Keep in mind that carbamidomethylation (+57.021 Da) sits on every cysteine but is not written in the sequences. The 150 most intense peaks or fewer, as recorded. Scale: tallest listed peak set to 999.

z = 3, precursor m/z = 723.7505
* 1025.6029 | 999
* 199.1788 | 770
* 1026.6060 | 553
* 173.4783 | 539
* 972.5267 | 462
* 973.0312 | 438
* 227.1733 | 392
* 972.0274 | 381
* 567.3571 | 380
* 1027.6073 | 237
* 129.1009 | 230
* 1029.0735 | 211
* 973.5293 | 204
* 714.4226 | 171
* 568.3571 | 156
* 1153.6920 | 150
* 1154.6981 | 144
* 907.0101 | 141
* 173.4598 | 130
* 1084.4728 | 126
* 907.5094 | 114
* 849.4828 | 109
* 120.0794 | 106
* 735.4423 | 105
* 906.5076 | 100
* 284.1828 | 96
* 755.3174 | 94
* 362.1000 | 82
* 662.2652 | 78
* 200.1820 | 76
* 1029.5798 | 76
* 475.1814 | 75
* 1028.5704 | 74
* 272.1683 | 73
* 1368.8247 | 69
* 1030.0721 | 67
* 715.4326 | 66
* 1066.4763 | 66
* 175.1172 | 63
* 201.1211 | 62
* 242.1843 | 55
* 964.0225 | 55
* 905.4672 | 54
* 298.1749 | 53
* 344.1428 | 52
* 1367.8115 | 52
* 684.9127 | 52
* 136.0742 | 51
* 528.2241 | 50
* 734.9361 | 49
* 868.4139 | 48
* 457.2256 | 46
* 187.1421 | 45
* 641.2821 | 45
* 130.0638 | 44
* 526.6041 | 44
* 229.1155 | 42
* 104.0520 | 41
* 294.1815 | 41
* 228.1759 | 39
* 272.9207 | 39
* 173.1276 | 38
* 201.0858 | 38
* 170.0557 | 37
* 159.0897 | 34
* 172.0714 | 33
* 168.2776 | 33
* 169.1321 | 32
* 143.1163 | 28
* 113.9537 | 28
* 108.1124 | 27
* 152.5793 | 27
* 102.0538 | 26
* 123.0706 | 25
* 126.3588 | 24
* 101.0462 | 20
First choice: ILMDDLTTLKPTIFPVVPR
Reliability: high
Modifications: none
Calculated monoisotopic mass: 2168.2279 Da
Precursor error: +0.8 ppm
Share of listed intensity explained: 69%
Backbone bonds with an ion: 10 of 18
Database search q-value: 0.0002
Measured neutral mass: 2168.230 Da
Interpreted peaks:
ion	m/z
y9	1025.6029
a2	199.1788
y9 13C	1026.6060
y17^2 13C	972.5267
y17^2 13C2	973.0312
b2	227.1733
y17^2	972.0274
y5	567.3571
y9 13C2	1027.6073
y17^2 13C3	973.5293
y6	714.4226
y5 13C	568.3571
y10	1153.6920
y10 13C	1154.6981
y16^2 13C	907.0101
y16^2 13C2	907.5094
Imm-F	120.0794
y16^2	906.5076
y5^2	284.1828
int(MDD)	362.1000
a2 13C	200.1820
int(LMDD)	475.1814
y18^2	1028.5704
y2	272.1683
y6 13C	715.4326
y1	175.1172
int(DL-CO)	201.1211
int(LK)	242.1843
int(DDL)	344.1428
y13^2	734.9361
int(DL)	229.1155
Imm-M	104.0520
b2 13C	228.1759

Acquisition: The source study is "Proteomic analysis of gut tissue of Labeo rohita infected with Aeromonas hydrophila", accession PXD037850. The biological material was derived from Labeo rohita. Sample conditions: material: intestine tissue; treatment: vehicle (PBS injection); time: 48 hours post infection. The proteins underwent trypsin digestion. Setup: Orbitrap Fusion, HCD.